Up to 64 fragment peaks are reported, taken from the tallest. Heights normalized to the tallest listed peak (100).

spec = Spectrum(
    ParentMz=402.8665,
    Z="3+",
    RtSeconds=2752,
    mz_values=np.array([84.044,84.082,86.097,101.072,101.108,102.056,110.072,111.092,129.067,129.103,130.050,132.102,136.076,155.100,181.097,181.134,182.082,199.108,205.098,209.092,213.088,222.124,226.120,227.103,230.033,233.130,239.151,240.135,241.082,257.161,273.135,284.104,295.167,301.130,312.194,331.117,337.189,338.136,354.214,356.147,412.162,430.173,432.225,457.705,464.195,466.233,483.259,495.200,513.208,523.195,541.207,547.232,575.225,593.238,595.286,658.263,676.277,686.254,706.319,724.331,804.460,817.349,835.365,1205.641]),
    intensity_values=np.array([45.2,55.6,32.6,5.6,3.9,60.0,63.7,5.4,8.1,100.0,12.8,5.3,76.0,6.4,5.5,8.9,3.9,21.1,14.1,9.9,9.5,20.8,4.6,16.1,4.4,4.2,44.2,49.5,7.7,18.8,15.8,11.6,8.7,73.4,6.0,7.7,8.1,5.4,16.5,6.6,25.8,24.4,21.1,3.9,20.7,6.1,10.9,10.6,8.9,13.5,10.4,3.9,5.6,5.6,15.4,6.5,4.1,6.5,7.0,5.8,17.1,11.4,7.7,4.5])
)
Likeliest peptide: KQPEEYHYL
Estimated probability: 99%
Modified residues: none
Monoisotopic mass: 1205.5717 Da
Precursor mass error: +4.9 ppm
Intensity explained: 58%
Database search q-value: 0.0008
Protein match: Unconventional myosin-IXa (MYO9A, B2RTY4)
Position in protein: 356-364
Taxon: Homo sapiens
Neutral mass: 1205.578 Da
Interpreted peaks:
m/z 136.076: imm. Y
m/z 110.072: imm. H
m/z 102.056: imm. E
m/z 84.082: imm. K-NH3
m/z 240.135: b2-NH3
m/z 84.044: imm. E-H2O
m/z 239.151: b2-H2O
m/z 86.097: imm. L/I
m/z 412.162: internal-EYH-H2O
m/z 430.173: internal-EYH
m/z 432.225: y3
m/z 464.195: internal-YHY
m/z 257.161: b2
m/z 354.214: b3
m/z 595.286: y4
m/z 483.259: b4
m/z 295.167: y2
m/z 337.189: b3-NH3
m/z 835.365: y6-H2O
m/z 706.319: y5-H2O
m/z 356.147: internal-PEE
m/z 466.233: b4-NH3
m/z 724.331: y5
m/z 101.072: imm. Q
m/z 593.238: internal-EYHY
m/z 338.136: internal-PEE-H2O
m/z 132.102: y1
m/z 233.130: b4-H2O^2
m/z 101.108: a1

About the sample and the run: Sample source (organism): Homo sapiens. Experimental condition: extract: MHC class I immunoprecipitated peptides. The peptides were analyzed without enzymatic digestion. Instrument for these spectra: orbitrap.